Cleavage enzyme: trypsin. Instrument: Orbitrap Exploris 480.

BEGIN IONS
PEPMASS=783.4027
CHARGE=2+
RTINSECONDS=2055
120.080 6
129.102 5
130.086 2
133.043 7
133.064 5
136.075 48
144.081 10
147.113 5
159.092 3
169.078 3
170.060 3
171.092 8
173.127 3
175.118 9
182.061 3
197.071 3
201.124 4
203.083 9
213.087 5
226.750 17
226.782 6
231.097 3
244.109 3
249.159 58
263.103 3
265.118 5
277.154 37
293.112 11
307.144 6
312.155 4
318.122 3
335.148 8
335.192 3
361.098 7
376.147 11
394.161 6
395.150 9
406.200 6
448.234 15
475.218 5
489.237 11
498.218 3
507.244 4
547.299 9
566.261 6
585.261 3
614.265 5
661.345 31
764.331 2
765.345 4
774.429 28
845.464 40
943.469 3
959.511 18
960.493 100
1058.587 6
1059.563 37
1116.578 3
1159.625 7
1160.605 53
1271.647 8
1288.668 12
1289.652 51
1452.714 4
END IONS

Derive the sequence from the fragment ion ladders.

The 2+ precursor ion, m/z 783.4027, has neutral mass 1564.791 Da.

y ladder as read from the C-terminus, with water plus a proton (19.018) as the base:
y1 175.118: +156.100 = R
y2 335.148: +160.030 = C(+57.02)
y3 448.234: +113.086 = L/I
y4 547.299: +99.065 = V
y5 661.345: +114.046 = N
y6 774.429: +113.084 = L/I
y7 845.464: +71.035 = A
y8 960.493: +115.029 = possibly D
y9 1059.563: +99.070 = V
y10 1160.605: +101.042 = T
y11 1289.652: +129.047 = E
y12 1452.714: +163.062 = Y
Last y -> MH+ (whole peptide): 113.08 = L/I

b series, read from the N-terminus, starting from a proton (1.007):
b2 277.154: +276.147 = tentatively L/I + Y, order unknown
b3 406.200: +129.046 = E
b4 507.244: +101.044 = T

Reading, N- to C-terminus: LYETV<gap 115.029>ALNVLC(cam)R (unresolved stretches are given as masses). Any L could be I.

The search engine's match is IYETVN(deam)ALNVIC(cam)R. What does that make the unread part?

The gap of 115.029 is N(deam), calculated 115.027.
Calculated mass 1564.792 Da; observed 1564.791 Da.

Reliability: 0.99
Annotated peaks:
- y_1, 175.12
- y_2, 335.15
- y_3, 448.23
- y_4, 547.30
- y_5, 661.35
- y_6, 774.43
- y_7, 845.46
- y_8, 960.49
- y_9, 1059.56
- y_10, 1160.61
- y_11, 1289.65
- y_12, 1452.71
- b_2, 277.15
- b_3, 406.20
- b_4, 507.24
- y_2-NH3, 318.12
- y_8-NH3, 943.47
- y_11-H2O, 1271.65
- b_4-H2O, 489.24
- a_2, 249.16
- int TV-CO, 173.13
- int TV, 201.12
- int ET-H2O, 213.09
- int ET, 231.10
- int YE-CO, 265.12
- int YE, 293.11
- int YET-H2O, 376.15
- int YET, 394.16
- Imm-C(cam), 133.04
- Imm-Y, 136.08